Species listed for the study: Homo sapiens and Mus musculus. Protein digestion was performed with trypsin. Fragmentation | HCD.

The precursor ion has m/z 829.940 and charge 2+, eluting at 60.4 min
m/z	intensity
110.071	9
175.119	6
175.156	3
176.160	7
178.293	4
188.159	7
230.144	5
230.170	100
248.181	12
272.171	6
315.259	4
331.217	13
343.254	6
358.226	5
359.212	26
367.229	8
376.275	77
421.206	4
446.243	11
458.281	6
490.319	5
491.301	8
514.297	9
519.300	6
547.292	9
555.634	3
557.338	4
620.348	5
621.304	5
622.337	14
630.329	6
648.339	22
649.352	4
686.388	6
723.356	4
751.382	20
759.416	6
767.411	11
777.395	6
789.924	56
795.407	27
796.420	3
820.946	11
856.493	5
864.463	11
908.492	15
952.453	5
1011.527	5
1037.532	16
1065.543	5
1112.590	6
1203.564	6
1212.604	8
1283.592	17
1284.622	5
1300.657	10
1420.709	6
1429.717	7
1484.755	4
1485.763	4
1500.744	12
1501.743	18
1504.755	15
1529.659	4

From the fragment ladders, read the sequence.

Precursor m/z 829.940 at 2+ works out to 1657.865 Da neutral mass.

y ladder from the C-terminus, baseline water + proton = 19.018:
y1 376.275: +357.257 = K(+229.16)
y2 491.301: +115.026 = D
y3 622.337: +131.036 = M
y4 751.382: +129.045 = E
y5 864.463: +113.081 = L/I
y6 1011.527: +147.064 = F
y7 1112.590: +101.063 = T
y9 1300.657: +188.067 = a mass that would fit G + M, or S + T
Interval from the last y ion to the full peptide (MH+): 358.22 = E with the terminal +229.16

From a start of one proton (1.007), the b ions read from the N-terminal end:
b1 359.212: +358.205 = E with the terminal +229.16
b2 446.243: +87.031 = S
b3 547.292: +101.049 = T
b4 648.339: +101.047 = T
b5 795.407: +147.068 = F
b6 908.492: +113.085 = L/I
b7 1037.532: +129.040 = E
b9 1283.592: +246.060 = a mass that would fit D + M
Difference between MH+ less water and the last b ion: 357.27 = K(+229.16)

The peptide in the match is [TMT6plex]-ESTTFIEMDK[TMT6plex], at 1657.864 Da by calculation. Note that the steps do not separate L from I.

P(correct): 99%
Assigned peaks:
y1 376.275
y2 491.301
y3 622.337
y4 751.382
y5 864.463
y6 1011.527
y7 1112.590
y9 1300.657
b1 359.212
b2 446.243
b3 547.292
b4 648.339
b5 795.407
b6 908.492
b7 1037.532
b9 1283.592
b4-18 630.329
b5-18 777.395
a1 331.217
a3 519.300
a4 620.348
a5 767.411
intact tag 230.170